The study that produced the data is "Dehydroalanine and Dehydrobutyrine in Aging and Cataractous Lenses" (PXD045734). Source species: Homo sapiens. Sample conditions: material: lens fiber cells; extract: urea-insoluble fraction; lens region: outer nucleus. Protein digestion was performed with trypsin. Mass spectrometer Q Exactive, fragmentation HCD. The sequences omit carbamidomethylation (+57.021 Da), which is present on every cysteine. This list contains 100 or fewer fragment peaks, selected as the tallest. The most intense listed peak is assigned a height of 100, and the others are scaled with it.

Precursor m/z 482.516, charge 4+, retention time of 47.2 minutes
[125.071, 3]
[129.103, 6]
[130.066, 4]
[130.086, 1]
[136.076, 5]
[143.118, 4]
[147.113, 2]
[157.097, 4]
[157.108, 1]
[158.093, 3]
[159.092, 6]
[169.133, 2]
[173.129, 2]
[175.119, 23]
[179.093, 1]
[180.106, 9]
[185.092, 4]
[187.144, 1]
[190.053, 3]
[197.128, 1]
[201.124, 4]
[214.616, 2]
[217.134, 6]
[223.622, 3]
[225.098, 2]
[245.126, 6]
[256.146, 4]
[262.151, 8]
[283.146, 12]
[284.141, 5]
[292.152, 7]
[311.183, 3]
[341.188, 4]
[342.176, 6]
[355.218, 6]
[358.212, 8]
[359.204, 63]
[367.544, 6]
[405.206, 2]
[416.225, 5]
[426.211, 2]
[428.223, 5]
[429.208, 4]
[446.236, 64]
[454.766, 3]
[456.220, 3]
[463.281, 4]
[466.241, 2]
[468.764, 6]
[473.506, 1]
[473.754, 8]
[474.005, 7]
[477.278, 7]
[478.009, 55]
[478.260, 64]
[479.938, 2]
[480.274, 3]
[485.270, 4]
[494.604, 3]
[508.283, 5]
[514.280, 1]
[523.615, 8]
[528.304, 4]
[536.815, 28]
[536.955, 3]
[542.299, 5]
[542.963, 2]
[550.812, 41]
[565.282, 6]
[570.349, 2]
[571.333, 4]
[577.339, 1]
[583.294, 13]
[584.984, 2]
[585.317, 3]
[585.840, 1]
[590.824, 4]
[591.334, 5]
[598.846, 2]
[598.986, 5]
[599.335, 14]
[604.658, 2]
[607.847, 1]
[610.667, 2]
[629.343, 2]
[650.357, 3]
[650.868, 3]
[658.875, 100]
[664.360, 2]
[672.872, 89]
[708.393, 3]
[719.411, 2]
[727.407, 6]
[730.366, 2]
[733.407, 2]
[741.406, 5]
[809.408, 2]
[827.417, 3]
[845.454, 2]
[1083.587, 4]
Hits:
* PWIRRPFFPFHSPSR - 0.99
Modified residues: none; Bonds covered: 11 of 14; Protein's organism: Homo sapiens; Peptide ends: one end was not made by the enzyme; Stretches of unproven order: I3-R5, P6-F7
Annotation: {"175.119": "y1 +R", "262.151": "y2 +S", "359.204": "y3 +P", "180.106": "y3++", "446.236": "y4 +S", "223.622": "y4++", "583.294": "y5 +H", "292.152": "y5++", "730.366": "y6 +F", "827.417": "y7 +P", "610.667": "y14+++", "284.141": "b2 +PW", "355.218": "b5++ +IRR", "477.278": "b7++ +PF", "550.812": "b8++ +F", "367.544": "b8+++", "599.335": "b9++ +P", "672.872": "b10++ +F", "741.406": "b11++ +H", "494.604": "b11+++", "523.615": "b12+++ +S", "157.108": "y1-H2O", "158.093": "y1-NH3", "245.126": "y2-NH3", "342.176": "y3-NH3", "428.223": "y4-H2O", "429.208": "y4-NH3", "214.616": "y4-H2O++", "565.282": "y5-H2O", "283.146": "y5-H2O++", "809.408": "y7-H2O", "405.206": "y7-H2O++", "468.764": "b7-NH3++", "1083.587": "b8-NH3", "542.299": "b8-NH3++", "590.824": "b9-NH3++", "664.360": "b10-NH3++", "256.146": "a2", "478.009": "precursor-H2O++++", "478.260": "precursor-NH3++++", "157.097": "int SP-CO", "185.092": "int SP", "225.098": "int HS", "159.092": "W immonium"}